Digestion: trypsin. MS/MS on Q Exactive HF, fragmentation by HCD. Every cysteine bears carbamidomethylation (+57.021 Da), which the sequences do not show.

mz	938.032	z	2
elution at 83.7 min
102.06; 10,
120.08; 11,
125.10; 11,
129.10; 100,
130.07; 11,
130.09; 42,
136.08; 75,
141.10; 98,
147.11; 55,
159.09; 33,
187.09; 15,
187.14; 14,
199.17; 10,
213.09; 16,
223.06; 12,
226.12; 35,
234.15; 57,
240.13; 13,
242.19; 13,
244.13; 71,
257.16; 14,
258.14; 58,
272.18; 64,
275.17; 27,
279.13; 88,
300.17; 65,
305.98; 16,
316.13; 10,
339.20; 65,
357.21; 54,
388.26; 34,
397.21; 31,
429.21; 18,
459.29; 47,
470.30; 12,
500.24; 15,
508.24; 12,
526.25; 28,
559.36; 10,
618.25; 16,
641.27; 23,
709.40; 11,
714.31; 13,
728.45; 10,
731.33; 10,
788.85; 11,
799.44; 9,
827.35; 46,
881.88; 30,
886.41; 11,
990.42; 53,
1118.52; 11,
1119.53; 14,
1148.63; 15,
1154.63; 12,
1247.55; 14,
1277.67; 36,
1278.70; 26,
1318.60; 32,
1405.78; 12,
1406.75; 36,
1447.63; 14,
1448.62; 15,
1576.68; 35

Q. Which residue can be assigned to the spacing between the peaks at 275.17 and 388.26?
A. Gap: 113.09 | Match: leucine or isoleucine (L/I) | Residue mass: 113.08

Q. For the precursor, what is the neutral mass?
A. By the relation M = (m/z − 1.00728) × 2, M is 1874.049 Da.

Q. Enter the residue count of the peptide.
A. 17 residues.

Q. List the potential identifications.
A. AATLLKEGLEQYVALQK
Confidence: 0.99

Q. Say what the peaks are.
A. imm. E at 102.06 | y1-H2O at 129.10 | y1-NH3 at 130.09 | imm. Y at 136.08 | y1 at 147.11 | b3-H2O at 226.12 | b3 at 244.13 | y2-H2O at 257.16 | y2-NH3 at 258.14 | y2 at 275.17 | b4-H2O at 339.20 | b4 at 357.21 | y3 at 388.26 | y4 at 459.29 | b5 at 470.30 | y10 at 1148.63 | b11 at 1154.63 | y11 at 1277.67 | y12 at 1405.78
Likely interfering peptide: LWEEAEKYWDEYSK/2 at m/z 938.42, with y2 at 234.15 | b2 at 300.17 | y3 at 397.21 | b3 at 429.21 | y4 at 526.25 | y6 at 827.35 | y7 at 990.42 | y8 at 1118.52 | y9 at 1247.55 | y10 at 1318.60 | y12 at 1576.68